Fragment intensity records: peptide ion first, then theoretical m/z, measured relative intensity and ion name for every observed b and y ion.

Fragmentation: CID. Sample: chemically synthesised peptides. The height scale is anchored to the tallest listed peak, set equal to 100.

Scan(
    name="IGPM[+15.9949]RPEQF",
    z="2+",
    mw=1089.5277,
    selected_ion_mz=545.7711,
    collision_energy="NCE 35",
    data=[(166.086, 1, "y1"), (171.113, 1, "b2"), (268.166, 1, "b3"), (286.155, 1, "b5++"), (294.145, 3, "y2"), (399.202, 1, "b7++"), (412.192, 1, "y6++"), (415.201, 2, "b4"), (423.187, 1, "y3"), (460.718, 100, "y7++"), (463.232, 31, "b8++"), (489.229, 42, "y8++"), (520.240, 8, "y4"), (571.302, 6, "b5"), (668.355, 1, "b6"), (676.341, 5, "y5"), (797.397, 6, "b7"), (823.377, 2, "y6"), (920.429, 4, "y7"), (925.456, 2, "b8"), (977.451, 5, "y8")]
)

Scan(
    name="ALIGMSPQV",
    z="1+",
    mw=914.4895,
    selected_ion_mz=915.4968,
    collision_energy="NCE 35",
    data=[(298.213, 1, "b3"), (343.198, 100, "y3"), (355.234, 2, "b4"), (430.230, 45, "y4"), (486.274, 4, "b5"), (561.270, 4, "y5"), (573.307, 62, "b6"), (618.292, 22, "y6"), (670.359, 5, "b7"), (731.376, 60, "y7"), (798.418, 34, "b8"), (844.460, 1, "y8")]
)

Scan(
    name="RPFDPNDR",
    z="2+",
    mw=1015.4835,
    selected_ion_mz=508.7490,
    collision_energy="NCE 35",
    data=[(175.119, 13, "y1"), (251.124, 1, "y4++"), (254.161, 5, "b2"), (290.146, 1, "y2"), (307.158, 1, "b5++"), (308.638, 1, "y5++"), (364.180, 1, "b6++"), (382.172, 1, "y6++"), (401.230, 4, "b3"), (404.189, 1, "y3"), (421.693, 1, "b7++"), (430.698, 1, "y7++"), (501.242, 100, "y4"), (516.257, 57, "b4"), (613.309, 1, "b5"), (616.269, 1, "y5"), (727.352, 1, "b6"), (763.337, 4, "y6"), (842.379, 23, "b7"), (860.390, 6, "y7")]
)